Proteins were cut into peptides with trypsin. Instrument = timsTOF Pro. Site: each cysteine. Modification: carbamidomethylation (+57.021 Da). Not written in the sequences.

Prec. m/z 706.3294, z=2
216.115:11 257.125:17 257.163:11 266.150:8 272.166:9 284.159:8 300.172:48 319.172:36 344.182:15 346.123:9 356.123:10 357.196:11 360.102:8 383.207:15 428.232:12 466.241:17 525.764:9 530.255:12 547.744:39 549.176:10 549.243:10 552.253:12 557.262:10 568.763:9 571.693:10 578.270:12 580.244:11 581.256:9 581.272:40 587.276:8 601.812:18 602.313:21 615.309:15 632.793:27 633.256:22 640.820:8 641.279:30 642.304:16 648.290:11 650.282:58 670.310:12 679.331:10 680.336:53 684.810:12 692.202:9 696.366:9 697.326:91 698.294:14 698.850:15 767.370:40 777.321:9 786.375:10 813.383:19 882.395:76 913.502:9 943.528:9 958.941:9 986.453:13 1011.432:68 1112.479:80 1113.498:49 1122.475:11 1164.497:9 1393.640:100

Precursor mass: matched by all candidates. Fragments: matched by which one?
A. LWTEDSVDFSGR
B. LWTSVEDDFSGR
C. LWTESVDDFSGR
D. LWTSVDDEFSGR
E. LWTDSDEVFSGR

(A)
Count the b and y ions that match: 10 for A, 6 for B, 8 for C, 5 for D and 5 for E.

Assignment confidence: confident, 99%
Assignments:
  319.172 y3
  466.241 y4
  581.272 y5
  680.336 y6
  767.370 y7
  882.395 y8
  1011.432 y9
  1112.479 y10
  300.172 b2
  530.255 b4
  547.744 y10-H2O^2+
  641.279 y11-NH3^2+
  383.207 b3-H2O
  813.383 b7-H2O
  697.326 parent-H2O^2+
  346.123 int(TED)